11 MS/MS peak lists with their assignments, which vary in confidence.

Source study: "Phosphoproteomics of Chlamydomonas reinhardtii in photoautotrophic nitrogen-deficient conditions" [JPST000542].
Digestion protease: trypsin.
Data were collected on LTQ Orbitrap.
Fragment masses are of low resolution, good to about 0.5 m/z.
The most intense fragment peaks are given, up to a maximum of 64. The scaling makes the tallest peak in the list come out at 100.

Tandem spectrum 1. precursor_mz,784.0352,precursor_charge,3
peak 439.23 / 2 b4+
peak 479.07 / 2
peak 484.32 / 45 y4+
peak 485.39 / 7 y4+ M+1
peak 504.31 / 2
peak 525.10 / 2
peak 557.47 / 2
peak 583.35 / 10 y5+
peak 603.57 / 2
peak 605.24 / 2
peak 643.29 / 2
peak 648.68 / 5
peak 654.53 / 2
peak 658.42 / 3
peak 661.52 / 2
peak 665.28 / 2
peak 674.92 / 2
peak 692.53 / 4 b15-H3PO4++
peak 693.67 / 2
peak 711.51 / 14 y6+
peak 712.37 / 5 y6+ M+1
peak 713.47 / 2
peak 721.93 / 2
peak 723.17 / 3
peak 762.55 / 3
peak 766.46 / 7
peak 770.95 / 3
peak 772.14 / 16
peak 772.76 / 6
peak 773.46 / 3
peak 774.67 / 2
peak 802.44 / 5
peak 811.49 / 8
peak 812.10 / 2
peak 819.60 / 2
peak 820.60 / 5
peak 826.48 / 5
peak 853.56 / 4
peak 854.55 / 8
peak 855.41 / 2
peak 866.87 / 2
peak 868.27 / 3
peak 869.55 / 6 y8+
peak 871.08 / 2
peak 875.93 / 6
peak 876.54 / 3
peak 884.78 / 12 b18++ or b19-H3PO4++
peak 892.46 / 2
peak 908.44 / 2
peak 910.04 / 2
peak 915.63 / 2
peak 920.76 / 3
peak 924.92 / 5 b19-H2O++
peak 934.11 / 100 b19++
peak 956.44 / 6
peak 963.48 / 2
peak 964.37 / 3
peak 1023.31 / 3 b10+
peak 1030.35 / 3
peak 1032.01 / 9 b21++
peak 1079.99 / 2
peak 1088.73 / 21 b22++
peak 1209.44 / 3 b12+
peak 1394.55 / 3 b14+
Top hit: VPLEAGSS[+79.9663]SDGEGQSSAQVPVLR (45%); alternatively VPLEAGS[+79.9663]SSDGEGQSSAQVPVLR (30%); alternatively VPLEAGSSS[+79.9663]DGEGQSSAQVPVLR (20%)

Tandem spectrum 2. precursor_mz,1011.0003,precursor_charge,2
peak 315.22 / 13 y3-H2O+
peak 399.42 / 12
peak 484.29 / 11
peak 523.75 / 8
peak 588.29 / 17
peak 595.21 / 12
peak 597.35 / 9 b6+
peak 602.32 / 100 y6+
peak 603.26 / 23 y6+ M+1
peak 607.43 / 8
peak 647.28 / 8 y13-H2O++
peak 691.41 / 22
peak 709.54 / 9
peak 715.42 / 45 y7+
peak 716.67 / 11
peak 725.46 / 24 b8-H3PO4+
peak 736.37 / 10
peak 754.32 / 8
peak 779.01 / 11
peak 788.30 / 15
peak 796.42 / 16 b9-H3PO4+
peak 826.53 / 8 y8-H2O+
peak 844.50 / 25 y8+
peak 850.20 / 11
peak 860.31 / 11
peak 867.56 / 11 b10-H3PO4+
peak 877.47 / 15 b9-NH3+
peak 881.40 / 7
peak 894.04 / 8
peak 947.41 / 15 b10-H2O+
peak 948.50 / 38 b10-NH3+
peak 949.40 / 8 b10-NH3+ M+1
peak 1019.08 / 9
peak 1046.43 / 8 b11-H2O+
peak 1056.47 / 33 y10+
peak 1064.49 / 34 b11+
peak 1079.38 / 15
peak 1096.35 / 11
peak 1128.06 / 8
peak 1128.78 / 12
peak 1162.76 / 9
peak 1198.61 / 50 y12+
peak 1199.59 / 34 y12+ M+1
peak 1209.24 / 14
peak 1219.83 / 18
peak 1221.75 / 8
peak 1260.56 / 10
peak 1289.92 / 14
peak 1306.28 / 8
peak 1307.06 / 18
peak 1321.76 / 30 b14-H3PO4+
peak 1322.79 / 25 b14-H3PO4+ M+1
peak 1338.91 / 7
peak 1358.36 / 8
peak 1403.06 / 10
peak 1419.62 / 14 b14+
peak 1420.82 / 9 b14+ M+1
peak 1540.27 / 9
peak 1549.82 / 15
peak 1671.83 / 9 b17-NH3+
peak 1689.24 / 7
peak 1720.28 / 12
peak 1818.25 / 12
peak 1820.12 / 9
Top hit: S[+79.9663]NSGGNLLAAVLELPTAEGK (85%); alternatively SNS[+79.9663]GGNLLAAVLELPTAEGK (10%)

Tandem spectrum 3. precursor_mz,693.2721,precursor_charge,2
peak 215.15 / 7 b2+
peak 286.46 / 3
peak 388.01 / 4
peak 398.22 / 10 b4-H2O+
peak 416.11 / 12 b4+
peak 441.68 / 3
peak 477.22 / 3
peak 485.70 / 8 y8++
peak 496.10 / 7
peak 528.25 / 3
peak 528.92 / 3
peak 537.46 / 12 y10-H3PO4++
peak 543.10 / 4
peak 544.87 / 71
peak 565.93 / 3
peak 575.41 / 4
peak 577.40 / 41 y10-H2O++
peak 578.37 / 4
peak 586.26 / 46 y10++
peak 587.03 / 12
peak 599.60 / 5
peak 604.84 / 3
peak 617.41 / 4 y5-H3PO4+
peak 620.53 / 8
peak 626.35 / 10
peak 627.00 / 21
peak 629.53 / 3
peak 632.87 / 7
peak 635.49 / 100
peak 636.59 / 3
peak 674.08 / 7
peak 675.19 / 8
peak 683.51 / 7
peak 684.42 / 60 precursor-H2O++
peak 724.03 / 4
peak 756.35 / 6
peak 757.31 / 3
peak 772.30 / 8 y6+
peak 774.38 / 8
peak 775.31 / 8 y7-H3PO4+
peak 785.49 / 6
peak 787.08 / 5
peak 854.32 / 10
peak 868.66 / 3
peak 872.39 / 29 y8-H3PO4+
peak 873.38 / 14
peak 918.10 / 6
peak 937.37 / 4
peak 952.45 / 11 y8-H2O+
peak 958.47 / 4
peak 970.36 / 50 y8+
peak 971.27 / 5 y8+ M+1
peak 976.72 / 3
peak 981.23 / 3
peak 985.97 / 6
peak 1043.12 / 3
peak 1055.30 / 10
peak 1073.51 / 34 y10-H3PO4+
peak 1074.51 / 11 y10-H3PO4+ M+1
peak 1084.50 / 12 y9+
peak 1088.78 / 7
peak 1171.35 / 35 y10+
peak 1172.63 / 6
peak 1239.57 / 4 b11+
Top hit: TLSNPTGS[+79.9663]S[+79.9663]SFK (40%); alternatively TLSNPTGS[+79.9663]SS[+79.9663]FK (40%); alternatively TLSNPTGSS[+79.9663]S[+79.9663]FK (15%)

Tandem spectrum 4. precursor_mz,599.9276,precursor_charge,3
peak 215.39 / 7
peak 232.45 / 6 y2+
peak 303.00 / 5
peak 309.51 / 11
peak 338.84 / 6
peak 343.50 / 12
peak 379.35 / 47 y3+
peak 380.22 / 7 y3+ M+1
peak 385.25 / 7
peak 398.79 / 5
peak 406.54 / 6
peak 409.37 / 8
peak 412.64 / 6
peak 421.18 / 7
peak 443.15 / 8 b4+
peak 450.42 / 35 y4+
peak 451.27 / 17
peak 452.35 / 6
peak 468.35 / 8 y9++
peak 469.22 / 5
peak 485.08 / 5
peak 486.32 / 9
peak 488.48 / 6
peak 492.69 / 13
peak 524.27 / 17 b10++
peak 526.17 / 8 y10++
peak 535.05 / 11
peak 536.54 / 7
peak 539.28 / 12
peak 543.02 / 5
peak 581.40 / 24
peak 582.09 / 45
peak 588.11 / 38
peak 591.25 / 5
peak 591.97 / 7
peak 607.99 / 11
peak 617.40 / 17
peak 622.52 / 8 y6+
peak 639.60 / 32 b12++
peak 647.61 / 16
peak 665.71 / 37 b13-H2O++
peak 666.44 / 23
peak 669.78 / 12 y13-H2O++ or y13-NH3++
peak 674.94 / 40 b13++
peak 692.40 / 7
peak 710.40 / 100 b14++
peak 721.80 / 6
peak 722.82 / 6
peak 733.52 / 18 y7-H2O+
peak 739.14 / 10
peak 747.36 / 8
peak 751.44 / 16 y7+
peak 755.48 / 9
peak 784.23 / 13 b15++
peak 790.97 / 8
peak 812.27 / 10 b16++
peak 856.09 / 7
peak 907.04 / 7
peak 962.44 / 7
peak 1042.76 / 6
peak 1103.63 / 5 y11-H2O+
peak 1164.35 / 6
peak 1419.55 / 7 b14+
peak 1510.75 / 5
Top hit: S[+79.9663]TSSSFADLAETAAFGR (35%); alternatively STS[+79.9663]SSFADLAETAAFGR (20%); alternatively ST[+79.9663]SSSFADLAETAAFGR (20%); alternatively STSS[+79.9663]SFADLAETAAFGR (10%)

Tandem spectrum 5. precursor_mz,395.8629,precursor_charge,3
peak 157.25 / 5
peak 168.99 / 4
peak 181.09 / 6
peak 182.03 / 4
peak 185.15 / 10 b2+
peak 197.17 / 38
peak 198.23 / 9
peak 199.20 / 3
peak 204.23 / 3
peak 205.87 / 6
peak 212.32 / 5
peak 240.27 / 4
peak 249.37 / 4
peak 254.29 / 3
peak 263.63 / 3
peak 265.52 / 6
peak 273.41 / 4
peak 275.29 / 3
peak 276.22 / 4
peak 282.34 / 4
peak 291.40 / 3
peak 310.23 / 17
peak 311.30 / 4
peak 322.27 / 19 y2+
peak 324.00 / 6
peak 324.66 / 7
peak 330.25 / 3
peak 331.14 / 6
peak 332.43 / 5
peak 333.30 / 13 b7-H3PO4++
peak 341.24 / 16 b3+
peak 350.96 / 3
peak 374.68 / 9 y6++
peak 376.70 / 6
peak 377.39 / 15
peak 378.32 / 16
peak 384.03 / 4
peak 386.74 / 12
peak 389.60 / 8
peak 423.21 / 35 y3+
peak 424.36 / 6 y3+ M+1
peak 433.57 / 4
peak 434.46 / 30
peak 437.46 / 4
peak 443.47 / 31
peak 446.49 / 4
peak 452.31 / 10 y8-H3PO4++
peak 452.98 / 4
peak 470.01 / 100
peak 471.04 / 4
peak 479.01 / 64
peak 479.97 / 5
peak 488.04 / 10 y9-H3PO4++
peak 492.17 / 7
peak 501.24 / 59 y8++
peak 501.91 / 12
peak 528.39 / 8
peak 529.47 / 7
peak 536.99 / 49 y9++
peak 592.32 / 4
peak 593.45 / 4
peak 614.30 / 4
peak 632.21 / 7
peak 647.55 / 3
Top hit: LARPSS[+79.9663]ATFR (75%); alternatively LARPS[+79.9663]SATFR (20%)

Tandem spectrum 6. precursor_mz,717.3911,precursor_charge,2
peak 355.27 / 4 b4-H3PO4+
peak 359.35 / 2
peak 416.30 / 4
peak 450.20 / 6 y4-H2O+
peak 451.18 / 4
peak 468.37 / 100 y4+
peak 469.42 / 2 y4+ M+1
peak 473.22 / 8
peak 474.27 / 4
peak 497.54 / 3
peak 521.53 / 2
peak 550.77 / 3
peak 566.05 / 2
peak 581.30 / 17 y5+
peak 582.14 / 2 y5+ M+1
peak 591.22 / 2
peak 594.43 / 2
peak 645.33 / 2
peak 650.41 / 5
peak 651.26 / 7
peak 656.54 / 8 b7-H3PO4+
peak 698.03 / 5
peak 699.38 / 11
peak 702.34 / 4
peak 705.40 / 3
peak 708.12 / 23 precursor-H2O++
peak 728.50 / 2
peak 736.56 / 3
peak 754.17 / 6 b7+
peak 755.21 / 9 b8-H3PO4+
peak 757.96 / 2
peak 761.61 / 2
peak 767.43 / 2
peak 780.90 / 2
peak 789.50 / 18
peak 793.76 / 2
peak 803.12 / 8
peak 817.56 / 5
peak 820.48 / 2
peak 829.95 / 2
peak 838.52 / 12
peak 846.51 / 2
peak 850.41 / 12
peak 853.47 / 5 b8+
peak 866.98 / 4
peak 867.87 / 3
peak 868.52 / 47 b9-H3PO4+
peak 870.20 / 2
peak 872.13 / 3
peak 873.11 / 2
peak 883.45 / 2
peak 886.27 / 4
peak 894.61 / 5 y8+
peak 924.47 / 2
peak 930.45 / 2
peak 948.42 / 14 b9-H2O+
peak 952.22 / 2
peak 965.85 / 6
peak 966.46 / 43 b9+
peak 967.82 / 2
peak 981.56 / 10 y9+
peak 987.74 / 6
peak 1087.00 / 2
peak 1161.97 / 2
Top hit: S[+79.9663]VSVSTIVIPPVR (60%); alternatively SVS[+79.9663]VSTIVIPPVR (35%)

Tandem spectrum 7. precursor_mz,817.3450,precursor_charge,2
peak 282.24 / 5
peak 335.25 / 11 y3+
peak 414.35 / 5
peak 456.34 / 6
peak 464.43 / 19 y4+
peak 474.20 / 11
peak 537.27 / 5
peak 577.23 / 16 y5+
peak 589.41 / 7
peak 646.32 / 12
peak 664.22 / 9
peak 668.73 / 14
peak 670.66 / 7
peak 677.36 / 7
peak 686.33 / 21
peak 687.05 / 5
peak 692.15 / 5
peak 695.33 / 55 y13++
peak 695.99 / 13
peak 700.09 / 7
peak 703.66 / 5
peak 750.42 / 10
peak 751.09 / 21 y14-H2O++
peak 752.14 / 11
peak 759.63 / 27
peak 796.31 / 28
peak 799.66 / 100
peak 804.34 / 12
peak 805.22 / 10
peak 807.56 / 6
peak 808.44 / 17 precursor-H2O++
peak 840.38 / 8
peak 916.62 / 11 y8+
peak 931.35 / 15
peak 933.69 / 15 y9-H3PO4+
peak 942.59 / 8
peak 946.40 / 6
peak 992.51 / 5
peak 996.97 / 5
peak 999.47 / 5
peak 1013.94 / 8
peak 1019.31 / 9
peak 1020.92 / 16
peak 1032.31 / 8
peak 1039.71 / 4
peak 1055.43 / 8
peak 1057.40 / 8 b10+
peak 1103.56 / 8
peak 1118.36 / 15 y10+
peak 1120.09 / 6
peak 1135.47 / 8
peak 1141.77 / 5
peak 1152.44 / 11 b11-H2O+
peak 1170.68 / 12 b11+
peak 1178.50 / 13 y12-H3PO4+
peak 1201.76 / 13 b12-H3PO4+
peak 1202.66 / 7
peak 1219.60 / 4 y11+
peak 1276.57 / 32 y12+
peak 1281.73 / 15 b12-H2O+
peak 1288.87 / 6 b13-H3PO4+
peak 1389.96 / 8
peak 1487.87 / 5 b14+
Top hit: DELGTSDS[+79.9663]ATLESTK (70%); alternatively DELGTSDSAT[+79.9663]LESTK (20%); alternatively DELGTS[+79.9663]DSATLESTK (5%)

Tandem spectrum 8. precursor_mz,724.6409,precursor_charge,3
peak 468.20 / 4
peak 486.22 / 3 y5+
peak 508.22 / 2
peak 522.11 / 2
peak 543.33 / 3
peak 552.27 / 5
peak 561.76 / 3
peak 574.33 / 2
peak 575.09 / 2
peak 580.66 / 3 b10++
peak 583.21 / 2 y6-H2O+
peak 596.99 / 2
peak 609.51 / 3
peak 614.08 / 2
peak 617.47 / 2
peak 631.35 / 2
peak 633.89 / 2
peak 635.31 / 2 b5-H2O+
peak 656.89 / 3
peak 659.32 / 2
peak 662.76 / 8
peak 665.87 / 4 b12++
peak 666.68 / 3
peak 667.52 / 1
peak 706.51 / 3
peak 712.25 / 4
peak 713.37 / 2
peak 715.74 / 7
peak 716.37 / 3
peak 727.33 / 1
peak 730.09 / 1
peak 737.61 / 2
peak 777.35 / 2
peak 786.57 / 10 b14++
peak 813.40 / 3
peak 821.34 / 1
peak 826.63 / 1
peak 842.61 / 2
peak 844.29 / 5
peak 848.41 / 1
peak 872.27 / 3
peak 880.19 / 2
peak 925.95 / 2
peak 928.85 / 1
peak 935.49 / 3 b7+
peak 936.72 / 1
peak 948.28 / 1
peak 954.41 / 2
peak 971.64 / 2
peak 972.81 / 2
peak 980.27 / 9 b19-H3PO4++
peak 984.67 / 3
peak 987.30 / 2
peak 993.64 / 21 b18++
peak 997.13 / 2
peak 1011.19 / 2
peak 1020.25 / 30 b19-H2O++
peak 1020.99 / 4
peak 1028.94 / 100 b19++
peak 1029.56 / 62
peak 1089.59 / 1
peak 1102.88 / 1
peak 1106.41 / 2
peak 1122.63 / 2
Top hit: TM[+15.9949]RTM[+15.9949]DS[+79.9663]PAGGLQLDGNQAP (55%); alternatively TM[+15.9949]RT[+79.9663]M[+15.9949]DSPAGGLQLDGNQAP (25%); alternatively T[+79.9663]M[+15.9949]RTM[+15.9949]DSPAGGLQLDGNQAP (15%)

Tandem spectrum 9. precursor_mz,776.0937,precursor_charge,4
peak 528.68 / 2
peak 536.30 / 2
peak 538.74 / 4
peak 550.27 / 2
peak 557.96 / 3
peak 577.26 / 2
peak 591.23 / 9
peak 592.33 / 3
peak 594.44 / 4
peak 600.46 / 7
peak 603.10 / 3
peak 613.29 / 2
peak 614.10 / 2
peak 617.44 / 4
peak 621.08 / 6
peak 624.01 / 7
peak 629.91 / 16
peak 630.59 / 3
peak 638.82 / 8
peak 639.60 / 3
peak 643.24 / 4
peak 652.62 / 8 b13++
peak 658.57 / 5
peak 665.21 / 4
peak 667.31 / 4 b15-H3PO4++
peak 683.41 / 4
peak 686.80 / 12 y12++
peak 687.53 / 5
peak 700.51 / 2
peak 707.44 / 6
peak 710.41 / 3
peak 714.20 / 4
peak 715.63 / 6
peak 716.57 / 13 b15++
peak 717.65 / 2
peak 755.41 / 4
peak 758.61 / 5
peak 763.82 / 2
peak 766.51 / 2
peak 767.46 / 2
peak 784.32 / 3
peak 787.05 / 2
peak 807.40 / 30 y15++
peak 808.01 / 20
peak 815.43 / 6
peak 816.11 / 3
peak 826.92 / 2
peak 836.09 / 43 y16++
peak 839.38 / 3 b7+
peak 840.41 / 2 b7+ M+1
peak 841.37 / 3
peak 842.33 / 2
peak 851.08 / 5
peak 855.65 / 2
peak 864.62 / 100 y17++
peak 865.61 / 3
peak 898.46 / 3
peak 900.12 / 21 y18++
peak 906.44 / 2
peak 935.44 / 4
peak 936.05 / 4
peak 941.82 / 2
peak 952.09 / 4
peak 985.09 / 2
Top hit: FTPTS[+79.9663]PKPPAGAAAGGPSGFGAVHPYGSS[+79.9663]DR (20%); alternatively FTPTS[+79.9663]PKPPAGAAAGGPSGFGAVHPYGS[+79.9663]SDR (15%); alternatively FT[+79.9663]PTSPKPPAGAAAGGPSGFGAVHPYGSS[+79.9663]DR (15%); alternatively FT[+79.9663]PTSPKPPAGAAAGGPSGFGAVHPYGS[+79.9663]SDR (15%)

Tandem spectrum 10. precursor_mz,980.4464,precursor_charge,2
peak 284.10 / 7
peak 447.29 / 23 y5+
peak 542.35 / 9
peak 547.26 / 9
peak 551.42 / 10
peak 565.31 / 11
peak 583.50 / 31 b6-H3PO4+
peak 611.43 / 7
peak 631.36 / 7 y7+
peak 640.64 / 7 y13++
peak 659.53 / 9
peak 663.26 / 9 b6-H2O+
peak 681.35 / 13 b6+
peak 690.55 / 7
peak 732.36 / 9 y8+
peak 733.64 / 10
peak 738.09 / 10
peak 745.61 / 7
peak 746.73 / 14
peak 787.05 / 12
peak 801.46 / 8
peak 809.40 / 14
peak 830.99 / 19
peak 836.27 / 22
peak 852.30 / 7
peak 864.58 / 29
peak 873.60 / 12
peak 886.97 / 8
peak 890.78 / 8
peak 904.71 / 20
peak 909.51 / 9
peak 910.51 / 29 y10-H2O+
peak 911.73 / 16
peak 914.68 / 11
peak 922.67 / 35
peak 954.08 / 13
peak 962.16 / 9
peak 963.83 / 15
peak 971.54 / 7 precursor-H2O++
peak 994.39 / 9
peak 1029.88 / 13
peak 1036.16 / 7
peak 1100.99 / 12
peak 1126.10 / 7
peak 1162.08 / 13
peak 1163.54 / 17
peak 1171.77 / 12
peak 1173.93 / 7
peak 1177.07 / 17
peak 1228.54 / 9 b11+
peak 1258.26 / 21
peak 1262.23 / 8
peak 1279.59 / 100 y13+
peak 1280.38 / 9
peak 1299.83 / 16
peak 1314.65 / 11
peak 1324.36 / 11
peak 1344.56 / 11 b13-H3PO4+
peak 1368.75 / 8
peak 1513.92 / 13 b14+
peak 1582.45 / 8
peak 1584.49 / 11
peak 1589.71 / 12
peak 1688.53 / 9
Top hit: AS[+79.9663]LVTEPSS[+79.9663]PVTLASGGAR (45%); alternatively ASLVT[+79.9663]EPSS[+79.9663]PVTLASGGAR (20%); alternatively AS[+79.9663]LVTEPS[+79.9663]SPVTLASGGAR (10%); alternatively ASLVT[+79.9663]EPS[+79.9663]SPVTLASGGAR (5%)

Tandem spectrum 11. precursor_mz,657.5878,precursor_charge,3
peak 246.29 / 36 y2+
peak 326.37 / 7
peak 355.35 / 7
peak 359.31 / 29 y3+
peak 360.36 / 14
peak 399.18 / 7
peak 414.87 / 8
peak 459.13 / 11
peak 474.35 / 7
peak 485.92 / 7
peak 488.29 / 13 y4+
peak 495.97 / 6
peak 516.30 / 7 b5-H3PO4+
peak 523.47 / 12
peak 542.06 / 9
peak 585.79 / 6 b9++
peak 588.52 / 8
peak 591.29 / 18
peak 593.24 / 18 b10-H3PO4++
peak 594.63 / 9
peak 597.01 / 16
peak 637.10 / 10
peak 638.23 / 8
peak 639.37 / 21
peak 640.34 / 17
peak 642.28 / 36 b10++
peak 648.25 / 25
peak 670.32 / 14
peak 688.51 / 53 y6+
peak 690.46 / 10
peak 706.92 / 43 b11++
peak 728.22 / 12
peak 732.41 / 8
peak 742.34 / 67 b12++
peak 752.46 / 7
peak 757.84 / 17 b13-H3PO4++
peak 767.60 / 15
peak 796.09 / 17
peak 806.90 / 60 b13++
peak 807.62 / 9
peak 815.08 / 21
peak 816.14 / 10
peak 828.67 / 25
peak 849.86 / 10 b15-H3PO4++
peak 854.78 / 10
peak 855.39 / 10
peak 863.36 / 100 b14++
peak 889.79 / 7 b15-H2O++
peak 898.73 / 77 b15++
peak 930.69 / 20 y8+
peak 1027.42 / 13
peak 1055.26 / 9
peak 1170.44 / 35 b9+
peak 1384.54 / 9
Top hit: DLS[+79.9663]AM[+15.9949]S[+79.9663]MEELEAELAR (55%); alternatively DLS[+79.9663]AMS[+79.9663]M[+15.9949]EELEAELAR (45%)